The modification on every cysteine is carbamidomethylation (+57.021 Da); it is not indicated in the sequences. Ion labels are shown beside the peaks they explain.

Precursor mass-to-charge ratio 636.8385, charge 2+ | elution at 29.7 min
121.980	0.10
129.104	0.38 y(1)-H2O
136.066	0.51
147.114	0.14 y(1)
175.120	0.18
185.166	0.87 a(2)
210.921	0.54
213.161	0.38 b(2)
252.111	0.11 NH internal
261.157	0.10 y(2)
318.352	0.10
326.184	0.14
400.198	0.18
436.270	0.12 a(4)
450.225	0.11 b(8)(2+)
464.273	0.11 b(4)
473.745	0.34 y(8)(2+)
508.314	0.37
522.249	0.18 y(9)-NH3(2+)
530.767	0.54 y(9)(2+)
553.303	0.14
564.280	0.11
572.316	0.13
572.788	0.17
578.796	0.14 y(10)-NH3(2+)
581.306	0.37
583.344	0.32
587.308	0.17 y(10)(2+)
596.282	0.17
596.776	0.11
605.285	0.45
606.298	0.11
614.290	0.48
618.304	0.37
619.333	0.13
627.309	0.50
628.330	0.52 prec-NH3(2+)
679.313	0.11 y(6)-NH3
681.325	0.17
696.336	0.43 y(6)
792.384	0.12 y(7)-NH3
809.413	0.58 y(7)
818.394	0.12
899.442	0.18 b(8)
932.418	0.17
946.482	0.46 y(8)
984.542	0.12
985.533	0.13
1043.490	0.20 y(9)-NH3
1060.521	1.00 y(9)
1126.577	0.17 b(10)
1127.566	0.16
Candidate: VLNHLDANLNK with a sodium ion in place of a proton (+21.982 Da) (unlocalised)
Certainty: probable, 90%
Also possible: none
Source protein: Peptidase, M20/M25/M40 family (BruAb1_0118, Q57FQ0); Position in protein: 9-19; Species: Brucella abortus

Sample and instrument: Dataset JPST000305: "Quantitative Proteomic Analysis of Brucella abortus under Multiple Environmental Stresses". organism=Brucella abortus. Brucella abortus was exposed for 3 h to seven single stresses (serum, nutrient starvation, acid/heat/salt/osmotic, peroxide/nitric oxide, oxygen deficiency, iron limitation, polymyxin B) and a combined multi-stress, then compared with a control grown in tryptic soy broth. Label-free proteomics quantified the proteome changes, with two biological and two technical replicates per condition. Sample details: strain: 104-M; material: cells. The digest was prepared with trypsin. MS instrument: Q Exactive.